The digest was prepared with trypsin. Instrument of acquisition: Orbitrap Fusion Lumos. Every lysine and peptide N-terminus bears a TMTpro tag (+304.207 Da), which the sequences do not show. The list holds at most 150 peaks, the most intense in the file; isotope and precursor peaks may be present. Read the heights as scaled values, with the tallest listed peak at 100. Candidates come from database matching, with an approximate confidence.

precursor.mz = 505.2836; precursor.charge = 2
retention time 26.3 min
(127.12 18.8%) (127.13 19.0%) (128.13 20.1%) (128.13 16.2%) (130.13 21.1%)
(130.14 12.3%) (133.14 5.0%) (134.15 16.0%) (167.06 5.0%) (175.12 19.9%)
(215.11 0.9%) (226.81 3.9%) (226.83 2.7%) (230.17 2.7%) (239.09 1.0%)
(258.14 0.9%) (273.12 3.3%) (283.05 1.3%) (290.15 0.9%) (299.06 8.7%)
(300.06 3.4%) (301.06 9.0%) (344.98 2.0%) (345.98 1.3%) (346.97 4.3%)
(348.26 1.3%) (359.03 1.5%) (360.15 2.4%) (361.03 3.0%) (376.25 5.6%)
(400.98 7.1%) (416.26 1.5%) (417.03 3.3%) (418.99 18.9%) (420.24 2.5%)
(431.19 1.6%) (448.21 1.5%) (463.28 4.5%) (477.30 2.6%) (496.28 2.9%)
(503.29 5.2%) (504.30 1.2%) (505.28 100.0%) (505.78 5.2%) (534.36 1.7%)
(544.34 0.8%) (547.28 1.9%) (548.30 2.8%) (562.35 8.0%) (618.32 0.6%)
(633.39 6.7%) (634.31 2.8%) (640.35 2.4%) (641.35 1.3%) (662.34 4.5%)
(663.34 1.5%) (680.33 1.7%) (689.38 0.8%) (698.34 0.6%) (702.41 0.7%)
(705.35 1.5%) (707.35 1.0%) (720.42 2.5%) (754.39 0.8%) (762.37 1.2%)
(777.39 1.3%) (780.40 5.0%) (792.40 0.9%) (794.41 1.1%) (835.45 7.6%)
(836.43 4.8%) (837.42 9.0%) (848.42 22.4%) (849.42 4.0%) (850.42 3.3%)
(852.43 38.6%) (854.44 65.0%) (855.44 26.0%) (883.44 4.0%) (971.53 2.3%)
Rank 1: ASVASDR [0.99]
Modified residues: only the fixed ones
Formula: C35[13C]7H73N11[15N]2O15
Error: +0.2 ppm
Share of listed intensity explained: 50%
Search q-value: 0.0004
Measured neutral mass: 1008.553 Da
Residues the ladder does not order: none
Marked peaks: 127.12 (reporter ion), 127.13 (reporter ion), 128.13 (reporter ion), 128.13 (reporter ion), 130.13 (reporter ion), 130.14 (reporter ion), 133.14 (reporter ion), 134.15 (reporter ion), 175.12 (y1), 258.14 (int(SVA)), 273.12 (y2-NH3), 290.15 (y2), 348.26 (a1), 360.15 (y3-NH3), 376.25 (b1), 431.19 (y4-NH3), 448.21 (y4), 463.28 (b2), 496.28 (precursor-H2O(2+)), 505.28 (precursor(2+)), 505.78 (precursor(2+) isotope), 534.36 (a3), 544.34 (b3-H2O), 547.28 (y5), 562.35 (b3), 633.39 (b4), 702.41 (b5-H2O), 720.42 (b5), 835.45 (b6)
Probable co-eluting peptide: DAGNPNHSAIGR (3+), giving 416.26 (y4), 503.29 (y5), 548.30 (b3), 640.35 (y6), 662.34 (b4), 754.39 (y7)